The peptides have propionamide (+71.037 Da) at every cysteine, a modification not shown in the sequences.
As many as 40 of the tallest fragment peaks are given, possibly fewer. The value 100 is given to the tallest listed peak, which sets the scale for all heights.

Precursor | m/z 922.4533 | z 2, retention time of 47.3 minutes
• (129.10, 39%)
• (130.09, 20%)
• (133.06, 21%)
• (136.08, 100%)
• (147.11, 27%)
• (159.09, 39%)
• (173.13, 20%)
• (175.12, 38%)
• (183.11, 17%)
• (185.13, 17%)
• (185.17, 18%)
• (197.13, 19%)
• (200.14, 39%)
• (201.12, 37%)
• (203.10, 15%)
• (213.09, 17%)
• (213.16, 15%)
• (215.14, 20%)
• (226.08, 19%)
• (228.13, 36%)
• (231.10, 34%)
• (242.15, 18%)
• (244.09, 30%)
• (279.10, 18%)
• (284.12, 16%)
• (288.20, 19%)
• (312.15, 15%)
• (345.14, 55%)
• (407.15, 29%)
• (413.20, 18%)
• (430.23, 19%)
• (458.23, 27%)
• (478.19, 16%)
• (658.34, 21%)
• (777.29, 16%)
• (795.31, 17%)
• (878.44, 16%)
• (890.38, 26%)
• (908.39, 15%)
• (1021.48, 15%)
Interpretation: YDQATDTILTVTENIF, probability 85%
Modified residues: none
Monoisotopic mass: 1842.8887 Da
Error: +1.8 ppm
Matched intensity: 33%
Bond coverage: 6 of 15
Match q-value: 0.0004
Protein: Talin-1 (TLN1, Q9Y490)
Position in protein: 798-813
Precursor neutral mass: 1842.892 Da
Cleavage: one end was not made by the enzyme
Ion assignments: 279.10 is b2, 407.15 is b3, 478.19 is b4, 795.31 is b7, 908.39 is b8, 1021.48 is b9, 777.29 is b7-H2O, 890.38 is b8-H2O, 345.14 is int. TEN, 458.23 is int. TENI, 136.08 is imm Y

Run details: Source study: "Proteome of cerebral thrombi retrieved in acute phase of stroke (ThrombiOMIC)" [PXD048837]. Source species: Homo sapiens. Proteolysis: trypsin. Run on Q Exactive, fragmented with HCD.